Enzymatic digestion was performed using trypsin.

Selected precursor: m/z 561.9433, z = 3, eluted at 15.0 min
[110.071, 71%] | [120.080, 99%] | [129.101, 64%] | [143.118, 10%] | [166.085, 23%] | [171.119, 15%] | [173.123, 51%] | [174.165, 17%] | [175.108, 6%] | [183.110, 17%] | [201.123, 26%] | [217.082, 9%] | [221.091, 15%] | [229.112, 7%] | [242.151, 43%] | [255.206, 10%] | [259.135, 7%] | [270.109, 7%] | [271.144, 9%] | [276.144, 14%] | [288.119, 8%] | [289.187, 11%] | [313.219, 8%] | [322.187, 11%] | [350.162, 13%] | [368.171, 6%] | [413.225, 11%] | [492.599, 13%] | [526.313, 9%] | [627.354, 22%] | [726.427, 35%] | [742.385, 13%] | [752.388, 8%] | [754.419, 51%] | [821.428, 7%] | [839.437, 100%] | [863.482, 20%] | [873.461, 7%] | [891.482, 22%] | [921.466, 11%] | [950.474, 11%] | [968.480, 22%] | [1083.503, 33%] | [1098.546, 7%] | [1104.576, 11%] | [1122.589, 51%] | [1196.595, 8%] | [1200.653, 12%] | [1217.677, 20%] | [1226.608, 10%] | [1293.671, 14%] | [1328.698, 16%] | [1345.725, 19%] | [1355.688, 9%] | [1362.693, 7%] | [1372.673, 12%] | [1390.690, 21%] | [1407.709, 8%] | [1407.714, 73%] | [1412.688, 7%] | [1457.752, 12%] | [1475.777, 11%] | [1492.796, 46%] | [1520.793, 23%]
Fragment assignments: [(413.225, "y3"), (526.313, "y4"), (627.354, "y5"), (742.385, "y6"), (839.437, "y7"), (968.480, "y8"), (1083.503, "y9"), (1196.595, "y10"), (1412.688, "y12"), (201.123, "b2"), (259.135, "y2-NH3"), (821.428, "y7-H2O"), (950.474, "y8-H2O"), (183.110, "b2-H2O"), (270.109, "internal-ATD-H2O"), (288.119, "internal-ATD"), (110.071, "immonium H")]
Candidate sequences:
1. VTATDLDEPDTLHTR 99%
Formula: C70H114N20O28 | Calculated monoisotopic mass: 1682.8111 Da | Precursor mass error: -1.8 ppm | Explained intensity: 28% | Bonds covered: 10 of 14 | Residues the ladder does not order: V1-T2, T4-D5, H13-R15